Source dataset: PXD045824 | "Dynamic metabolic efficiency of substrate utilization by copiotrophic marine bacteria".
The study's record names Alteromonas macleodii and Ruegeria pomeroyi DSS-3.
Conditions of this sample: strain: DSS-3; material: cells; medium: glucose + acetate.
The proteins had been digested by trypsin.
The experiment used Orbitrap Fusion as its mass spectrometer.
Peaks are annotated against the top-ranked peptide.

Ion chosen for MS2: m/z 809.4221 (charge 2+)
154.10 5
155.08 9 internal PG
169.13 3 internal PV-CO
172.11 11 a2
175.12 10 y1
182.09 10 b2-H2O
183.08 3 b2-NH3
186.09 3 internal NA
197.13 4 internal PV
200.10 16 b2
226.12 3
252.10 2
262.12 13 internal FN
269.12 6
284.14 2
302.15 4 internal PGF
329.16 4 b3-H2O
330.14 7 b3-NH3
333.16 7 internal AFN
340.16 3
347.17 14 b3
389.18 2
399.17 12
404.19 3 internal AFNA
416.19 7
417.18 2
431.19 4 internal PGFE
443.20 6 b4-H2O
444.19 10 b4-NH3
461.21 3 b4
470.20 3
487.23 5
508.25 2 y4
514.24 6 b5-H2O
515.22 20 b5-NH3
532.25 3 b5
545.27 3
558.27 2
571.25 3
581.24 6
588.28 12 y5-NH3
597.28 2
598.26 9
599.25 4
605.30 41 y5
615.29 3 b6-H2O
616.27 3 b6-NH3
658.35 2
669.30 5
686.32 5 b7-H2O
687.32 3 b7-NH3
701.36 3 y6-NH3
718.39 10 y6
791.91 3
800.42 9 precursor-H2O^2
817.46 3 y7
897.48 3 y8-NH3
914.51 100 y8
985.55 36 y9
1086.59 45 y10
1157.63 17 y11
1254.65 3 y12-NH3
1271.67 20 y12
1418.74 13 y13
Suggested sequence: QAFNATAPVLPGFER
Posterior probability: 0.99
Other possibilities: none
Elemental formula: C74H112N20O21 | Precursor error: -0.9 ppm | Intensity explained: 84% | Cleavages seen: 11 of 14